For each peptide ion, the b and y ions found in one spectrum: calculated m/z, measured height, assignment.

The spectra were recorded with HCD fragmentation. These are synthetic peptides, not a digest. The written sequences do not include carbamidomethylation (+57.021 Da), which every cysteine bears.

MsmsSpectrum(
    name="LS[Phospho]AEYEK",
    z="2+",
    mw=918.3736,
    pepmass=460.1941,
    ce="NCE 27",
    Mz=np.array([147.113, 276.155, 281.090, 439.219, 568.261, 639.298, 806.297]),
    y=np.array([649, 430, 240, 789, 500, 939, 999]),
    ann=["y1", "y2", "b2", "y3", "y4", "y5", "y6"]
)

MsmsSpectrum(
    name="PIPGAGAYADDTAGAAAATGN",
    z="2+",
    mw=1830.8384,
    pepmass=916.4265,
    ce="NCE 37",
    Mz=np.array([133.061, 190.082, 211.144, 291.130, 362.167, 365.218, 433.204, 436.255, 493.277, 504.241, 564.314, 727.377, 798.414, 913.441, 1028.468, 1129.516, 1200.553, 1257.575]),
    y=np.array([999, 759, 709, 609, 210, 40, 50, 130, 60, 40, 390, 300, 210, 100, 280, 160, 60, 210]),
    ann=["y1", "y2", "b2", "y3", "y4", "b4", "y5", "b5", "b6", "y6", "b7", "b8", "b9", "b10", "b11", "b12", "b13", "b14"]
)

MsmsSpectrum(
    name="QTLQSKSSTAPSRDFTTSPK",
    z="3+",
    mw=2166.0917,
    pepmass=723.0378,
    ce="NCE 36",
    Mz=np.array([147.113, 230.114, 244.166, 331.198, 343.198, 432.245, 471.256, 568.291, 603.809, 654.333, 680.361, 697.849, 741.365, 795.388, 805.413, 817.910, 848.929, 912.958, 969.500, 1020.024, 1135.574, 1206.611, 1307.659, 1394.691, 1481.723]),
    y=np.array([170, 200, 999, 180, 150, 30, 20, 100, 20, 30, 170, 120, 360, 30, 220, 60, 519, 250, 210, 50, 170, 30, 30, 20, 30]),
    ann=["y1", "b2", "y2", "y3", "b3", "y4", "b4", "y10 2+", "y11 2+", "y12 2+", "y6", "y13 2+", "y14 2+", "y7", "y15 2+", "b15 2+", "y16 2+", "y17 2+", "y18 2+", "y19 2+", "y10", "y11", "y12", "y13", "y14"]
)

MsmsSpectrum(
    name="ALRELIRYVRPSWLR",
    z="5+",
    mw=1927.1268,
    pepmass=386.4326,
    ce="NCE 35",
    Mz=np.array([175.119, 185.128, 288.203, 329.687, 341.230, 407.738, 411.572, 426.774, 449.267, 457.272, 470.272, 474.282, 486.961, 529.975, 538.804, 561.314, 583.356, 658.367]),
    y=np.array([999, 100, 380, 160, 40, 90, 30, 30, 320, 240, 50, 360, 270, 529, 500, 310, 50, 440]),
    ann=["y1", "b2", "y2", "y5 2+", "b3", "y6 2+", "y9 3+", "b7 2+", "y10 3+", "y7 2+", "b4", "y3", "y11 3+", "y12 3+", "y8 2+", "y4", "b5", "y5"]
)

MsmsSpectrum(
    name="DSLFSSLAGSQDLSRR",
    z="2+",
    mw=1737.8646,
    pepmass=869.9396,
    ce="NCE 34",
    Mz=np.array([175.119, 203.066, 316.150, 459.741, 463.219, 495.260, 531.336, 550.251, 551.802, 595.318, 637.283, 638.834, 646.363, 712.368, 768.910, 812.426, 918.475, 989.512, 1189.628, 1276.660]),
    y=np.array([386, 114, 227, 45, 91, 68, 295, 23, 45, 68, 23, 91, 45, 114, 68, 999, 45, 68, 45, 45]),
    ann=["y1", "b2", "b3", "y8 2+", "b4", "y9 2+", "y4", "b5", "y10 2+", "y11 2+", "b6", "y12 2+", "y5", "y13 2+", "y14 2+", "y15 2+", "y8", "y9", "y11", "y12"]
)

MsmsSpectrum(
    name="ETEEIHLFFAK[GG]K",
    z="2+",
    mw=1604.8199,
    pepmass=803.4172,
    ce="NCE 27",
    Mz=np.array([147.113, 360.140, 389.251, 460.288, 489.183, 502.787, 602.267, 607.356, 688.372, 738.896, 754.425, 852.410, 867.509, 999.478, 1004.568, 1117.652, 1146.547, 1217.584, 1459.722]),
    y=np.array([180, 90, 190, 230, 240, 90, 100, 220, 90, 180, 440, 240, 529, 150, 999, 200, 130, 120, 100]),
    ann=["y1", "b3", "y2", "y3", "b4", "y7 2+", "b5", "y4", "y10 2+", "y11 2+", "y5", "b7", "y6", "b8", "y7", "y8", "b9", "b10", "b11"]
)

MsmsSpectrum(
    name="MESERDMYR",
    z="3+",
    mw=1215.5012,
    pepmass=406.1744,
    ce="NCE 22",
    Mz=np.array([175.119, 261.090, 370.679, 435.200, 469.223, 478.716, 543.238]),
    y=np.array([10, 70, 20, 20, 20, 759, 999]),
    ann=["y1", "b2", "y5 2+", "y6 2+", "y3", "y7 2+", "y8 2+"]
)

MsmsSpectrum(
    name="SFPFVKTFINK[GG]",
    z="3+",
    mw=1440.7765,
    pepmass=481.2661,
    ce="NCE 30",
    Mz=np.array([235.108, 261.156, 318.179, 375.199, 488.283, 555.819, 604.345, 635.351, 736.399, 864.494, 963.562, 1110.631]),
    y=np.array([759, 999, 220, 829, 150, 90, 709, 100, 190, 340, 410, 230]),
    ann=["b2", "y1", "y4 2+", "y2", "y3", "y8 2+", "y9 2+", "y4", "y5", "y6", "y7", "y8"]
)

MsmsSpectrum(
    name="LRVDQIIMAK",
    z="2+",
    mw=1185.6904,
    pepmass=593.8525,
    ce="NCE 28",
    Mz=np.array([147.113, 218.150, 349.190, 363.219, 419.761, 462.274, 484.288, 485.281, 612.346, 703.417, 725.430, 838.515, 917.512, 969.555, 1040.592]),
    y=np.array([470, 470, 470, 118, 235, 118, 235, 118, 235, 118, 705, 999, 118, 764, 529]),
    ann=["y1", "y2", "y3", "b6 2+", "b7 2+", "y4", "b4", "b8 2+", "b5", "y6", "b6", "b7", "y8", "b8", "b9"]
)

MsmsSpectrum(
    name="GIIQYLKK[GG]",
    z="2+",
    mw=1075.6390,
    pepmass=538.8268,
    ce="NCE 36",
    Mz=np.array([171.113, 261.156, 284.197, 389.251, 397.232, 412.255, 453.774, 502.335, 575.319, 665.398, 793.457, 906.541]),
    y=np.array([330, 440, 140, 999, 10, 30, 10, 509, 30, 789, 240, 180]),
    ann=["b2", "y1", "b3", "y2", "y5 2+", "b4", "y6 2+", "y3", "b5", "y4", "y5", "y6"]
)

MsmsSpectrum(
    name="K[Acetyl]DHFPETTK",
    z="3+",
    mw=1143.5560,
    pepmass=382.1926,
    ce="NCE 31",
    Mz=np.array([147.113, 175.108, 212.103, 248.160, 285.637, 286.140, 288.155, 334.164, 349.208, 361.690, 423.199, 430.219, 478.251, 487.733, 570.267, 575.304, 667.320, 722.372, 796.362]),
    y=np.array([350, 40, 80, 220, 40, 90, 330, 10, 420, 20, 999, 60, 230, 100, 390, 679, 10, 130, 60]),
    ann=["y1", "y3 2+", "b3 2+", "y2", "b4 2+", "b2", "y5 2+", "b5 2+", "y3", "y6 2+", "b3", "y7 2+", "y4", "y8 2+", "b4", "y5", "b5", "y6", "b6"]
)

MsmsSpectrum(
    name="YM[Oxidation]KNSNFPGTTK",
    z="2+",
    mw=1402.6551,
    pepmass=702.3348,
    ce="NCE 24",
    Mz=np.array([147.113, 248.160, 311.106, 406.230, 439.201, 503.282, 547.285, 553.244, 620.803, 640.276, 650.351, 754.319, 764.394, 851.426, 901.387, 965.469, 1093.564, 1156.509]),
    y=np.array([50, 190, 659, 50, 190, 999, 749, 150, 450, 50, 240, 50, 110, 340, 420, 969, 999, 50]),
    ann=["y1", "y2", "b2", "y4", "b3", "y5", "y10 2+", "b4", "y11 2+", "b5", "y6", "b6", "y7", "y8", "b7", "y9", "y10", "b10"]
)

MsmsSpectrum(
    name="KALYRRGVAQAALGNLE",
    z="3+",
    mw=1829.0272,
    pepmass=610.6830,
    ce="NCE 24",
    Mz=np.array([148.060, 261.145, 607.859, 643.378, 699.920, 728.431, 785.452, 841.994, 851.473]),
    y=np.array([250, 130, 20, 100, 150, 140, 999, 360, 20]),
    ann=["y1", "y2", "b11 2+", "b12 2+", "b13 2+", "b14 2+", "b15 2+", "b16 2+", "y16 2+"]
)